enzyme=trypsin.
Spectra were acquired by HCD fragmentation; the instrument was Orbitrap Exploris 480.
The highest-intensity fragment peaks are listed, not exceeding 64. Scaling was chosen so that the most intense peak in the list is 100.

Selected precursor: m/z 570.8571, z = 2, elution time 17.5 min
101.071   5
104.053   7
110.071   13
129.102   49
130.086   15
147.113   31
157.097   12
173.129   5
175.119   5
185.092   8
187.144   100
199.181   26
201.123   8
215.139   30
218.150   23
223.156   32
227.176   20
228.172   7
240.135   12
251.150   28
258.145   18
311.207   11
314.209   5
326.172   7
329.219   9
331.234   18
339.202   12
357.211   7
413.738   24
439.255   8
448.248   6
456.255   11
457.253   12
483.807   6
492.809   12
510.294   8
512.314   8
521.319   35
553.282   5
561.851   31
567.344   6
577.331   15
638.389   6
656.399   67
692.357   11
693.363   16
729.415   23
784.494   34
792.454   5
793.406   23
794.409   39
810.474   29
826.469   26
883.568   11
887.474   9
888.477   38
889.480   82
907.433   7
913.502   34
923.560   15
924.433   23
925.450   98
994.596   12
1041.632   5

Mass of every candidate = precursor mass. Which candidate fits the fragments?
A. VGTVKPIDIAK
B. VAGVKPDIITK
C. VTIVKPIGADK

VGTVKPIDIAK, listed as A. Matched b and y ion counts: 15 for A, 4 for B and 6 for C.

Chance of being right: 99%
Labelled peaks: 129.102 -> a2 | 130.086 -> y1-NH3 | 147.113 -> y1 | 157.097 -> b2 | 201.123 -> y2-NH3 | 218.150 -> y2 | 240.135 -> b3-H2O | 258.145 -> b3 | 314.209 -> y3-NH3 | 326.172 -> internal PID | 329.219 -> a4 | 331.234 -> y3 | 339.202 -> b4-H2O | 357.211 -> b4 | 439.255 -> internal PIDI | 483.807 -> y9-H2O 2+ | 492.809 -> y9 2+ | 510.294 -> internal PIDIA | 512.314 -> y10-H2O 2+ | 521.319 -> y10 2+ | 561.851 -> prec-H2O 2+ | 638.389 -> y6-H2O | 656.399 -> y6 | 784.494 -> y7 | 810.474 -> b8 | 883.568 -> y8 | 923.560 -> b9 | 994.596 -> b10 | 1041.632 -> y10